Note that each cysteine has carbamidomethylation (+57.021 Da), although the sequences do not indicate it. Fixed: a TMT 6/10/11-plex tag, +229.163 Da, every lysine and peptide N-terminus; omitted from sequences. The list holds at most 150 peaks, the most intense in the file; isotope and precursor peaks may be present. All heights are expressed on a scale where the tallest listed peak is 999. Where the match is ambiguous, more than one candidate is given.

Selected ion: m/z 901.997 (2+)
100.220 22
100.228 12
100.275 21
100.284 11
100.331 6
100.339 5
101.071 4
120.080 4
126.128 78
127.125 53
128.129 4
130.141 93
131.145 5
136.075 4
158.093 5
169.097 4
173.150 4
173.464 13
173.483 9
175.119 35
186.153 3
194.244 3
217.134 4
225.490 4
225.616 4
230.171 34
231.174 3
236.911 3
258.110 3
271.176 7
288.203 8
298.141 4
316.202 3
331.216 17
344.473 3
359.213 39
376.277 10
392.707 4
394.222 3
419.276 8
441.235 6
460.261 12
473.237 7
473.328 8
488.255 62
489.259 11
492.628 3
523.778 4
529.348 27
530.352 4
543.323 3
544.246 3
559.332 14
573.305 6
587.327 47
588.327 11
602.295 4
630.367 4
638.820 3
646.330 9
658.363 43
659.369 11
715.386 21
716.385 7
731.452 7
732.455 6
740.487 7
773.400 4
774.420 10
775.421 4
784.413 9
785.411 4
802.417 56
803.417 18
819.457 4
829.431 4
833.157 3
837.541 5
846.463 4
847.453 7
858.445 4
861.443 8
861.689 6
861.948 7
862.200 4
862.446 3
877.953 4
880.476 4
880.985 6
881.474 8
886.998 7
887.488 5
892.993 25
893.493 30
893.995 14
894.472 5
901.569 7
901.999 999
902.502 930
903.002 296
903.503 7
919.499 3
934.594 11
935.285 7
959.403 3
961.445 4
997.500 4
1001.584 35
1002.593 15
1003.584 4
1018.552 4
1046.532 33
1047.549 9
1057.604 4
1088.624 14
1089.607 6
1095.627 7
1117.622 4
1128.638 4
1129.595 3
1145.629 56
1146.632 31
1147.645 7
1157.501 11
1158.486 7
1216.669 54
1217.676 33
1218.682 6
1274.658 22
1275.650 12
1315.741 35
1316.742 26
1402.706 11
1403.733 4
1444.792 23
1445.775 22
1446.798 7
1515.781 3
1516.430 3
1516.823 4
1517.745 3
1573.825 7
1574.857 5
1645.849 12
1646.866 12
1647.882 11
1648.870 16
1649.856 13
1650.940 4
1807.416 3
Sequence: EEVAGSPFVEQLLR (0.99)
Modified residues: only the fixed ones
Formula: C78[13C]4H132N19[15N]O25
Bonds covered: 11 of 13
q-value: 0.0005
Measured neutral mass: 1801.979 Da
Ions assigned:
101.071: immonium Q
120.080: immonium F
126.128: reporter
127.125: reporter
128.129: reporter
130.141: reporter
131.145: reporter
158.093: y1-17
175.119: y1
230.171: intact tag
231.174: intact tag 13C
258.110: int(EQ)
271.176: y2-17
288.203: y2
331.216: a1
359.213: b1
460.261: a2
473.237: int(PFVE)
488.255: b2
489.259: b2 13C
529.348: y4
530.352: y4 13C
559.332: a3
587.327: b3
588.327: b3 13C
630.367: a4
658.363: b4
659.369: b4 13C
715.386: b5
716.385: b5 13C
774.420: a6
775.421: a6 13C
784.413: b6-18
785.411: b6-18 13C
802.417: b6
803.417: b6 13C
881.474: b7-18
887.488: y7-17
892.993: parent-18(2+)
893.493: parent-17(2+)
893.995: parent-17(2+) 13C
901.999: parent(2+)
902.502: parent(2+) 13C
903.002: parent(2+) 13C2
903.503: parent(2+) 13C3
1001.584: y8
1002.593: y8 13C
1046.532: b8
1088.624: y9
1145.629: y10
1146.632: y10 13C
1147.645: y10 13C2
1216.669: y11
1217.676: y11 13C
1218.682: y11 13C2
1274.658: b10
1315.741: y12
1316.742: y12 13C
1402.706: b11
1444.792: y13
1515.781: b12

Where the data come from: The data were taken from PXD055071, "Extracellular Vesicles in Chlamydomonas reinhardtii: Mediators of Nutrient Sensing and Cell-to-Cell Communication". The biological source of the sample is Chlamydomonas reinhardtii. The sample: material: extracellular vesicles from culture medium. Proteins were digested with trypsin. Acquisition: HCD on Orbitrap Fusion.